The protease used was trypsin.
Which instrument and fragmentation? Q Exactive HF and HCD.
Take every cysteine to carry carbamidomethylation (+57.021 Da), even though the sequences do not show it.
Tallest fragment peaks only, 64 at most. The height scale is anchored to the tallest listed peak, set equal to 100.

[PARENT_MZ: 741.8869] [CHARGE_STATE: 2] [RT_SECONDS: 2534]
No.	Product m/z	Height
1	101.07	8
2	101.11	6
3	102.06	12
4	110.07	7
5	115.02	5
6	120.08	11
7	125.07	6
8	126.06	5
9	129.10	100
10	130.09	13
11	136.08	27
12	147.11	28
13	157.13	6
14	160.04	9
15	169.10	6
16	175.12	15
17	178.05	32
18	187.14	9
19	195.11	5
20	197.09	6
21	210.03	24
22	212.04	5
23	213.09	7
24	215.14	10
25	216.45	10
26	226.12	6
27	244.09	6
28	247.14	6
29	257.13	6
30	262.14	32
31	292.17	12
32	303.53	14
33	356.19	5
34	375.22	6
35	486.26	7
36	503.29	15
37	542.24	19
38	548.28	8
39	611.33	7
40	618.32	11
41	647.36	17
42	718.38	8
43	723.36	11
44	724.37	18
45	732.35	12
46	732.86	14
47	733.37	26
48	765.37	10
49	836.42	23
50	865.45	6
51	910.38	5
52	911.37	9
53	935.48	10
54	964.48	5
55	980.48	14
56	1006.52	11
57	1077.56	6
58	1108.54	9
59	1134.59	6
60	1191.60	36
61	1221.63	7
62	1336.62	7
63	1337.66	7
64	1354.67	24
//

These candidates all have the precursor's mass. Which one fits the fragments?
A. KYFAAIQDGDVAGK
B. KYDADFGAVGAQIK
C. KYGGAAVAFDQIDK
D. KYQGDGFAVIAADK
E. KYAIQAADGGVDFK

(C)
Matching b and y ions: 4 for A, 4 for B, 21 for C, 7 for D and 4 for E.

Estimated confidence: almost certain, 99%
Assignments: {"imm(Q)": 101.07, "a1": 101.11, "imm(F)": 120.08, "y1-18": 129.10, "y1-17": 130.09, "imm(Y)": 136.08, "y1": 147.11, "int DQ": 244.09, "int GGAA": 257.13, "y2": 262.14, "b2": 292.17, "y3": 375.22, "y4-17": 486.26, "y4": 503.29, "b6": 548.28, "y5": 618.32, "b7": 647.36, "b8": 718.38, "precursor-17^2+": 733.37, "y6": 765.37, "y7": 836.42, "b9": 865.45, "y8": 935.48, "b10": 980.48, "y9": 1006.52, "y10": 1077.56, "b11": 1108.54, "y11": 1134.59, "y12": 1191.60, "b12": 1221.63, "y13-17": 1337.66, "y13": 1354.67}